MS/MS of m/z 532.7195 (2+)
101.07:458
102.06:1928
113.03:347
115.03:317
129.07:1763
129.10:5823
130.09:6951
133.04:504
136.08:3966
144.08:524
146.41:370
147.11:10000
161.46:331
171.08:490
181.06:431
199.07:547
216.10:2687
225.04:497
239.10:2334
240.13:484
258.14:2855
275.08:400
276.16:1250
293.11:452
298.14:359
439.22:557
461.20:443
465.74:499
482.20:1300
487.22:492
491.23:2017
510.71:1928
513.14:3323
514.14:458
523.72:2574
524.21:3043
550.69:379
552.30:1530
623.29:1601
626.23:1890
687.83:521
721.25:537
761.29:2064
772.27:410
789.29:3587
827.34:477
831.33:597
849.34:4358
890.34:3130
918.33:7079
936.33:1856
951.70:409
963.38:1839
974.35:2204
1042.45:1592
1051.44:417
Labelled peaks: immonium E (102.06); y1-H2O (129.10); y1-NH3 (130.09); immonium C(cam) (133.04); immonium Y (136.08); y1 (147.11); b2-NH3 (199.07); b2 (216.10); y2-H2O (258.14); y2 (276.16); int. YE (293.11); y3 (439.22); y7++ (482.20); b4 (513.14); parent-H2O++ (523.72); parent-NH3++ (524.21); y4 (552.30); b5 (626.23); a6 (761.29); b6-NH3 (772.27); b6 (789.29); y6-H2O (831.33); y6 (849.34); a7 (890.34); b7 (918.33); y7 (963.38)
Plausible peptides:
1) TNC(+57.02)DLYEK with a sodium ion in place of a proton (+21.982 Da); the site is not settled - 0.90
Protein's organism: Mus musculus; Neutral mass: 1063.424 Da

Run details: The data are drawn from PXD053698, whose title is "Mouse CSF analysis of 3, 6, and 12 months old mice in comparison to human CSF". The study covers Homo sapiens and Mus musculus. Digestion protease: trypsin. Instrument and fragmentation method: Q Exactive, HCD.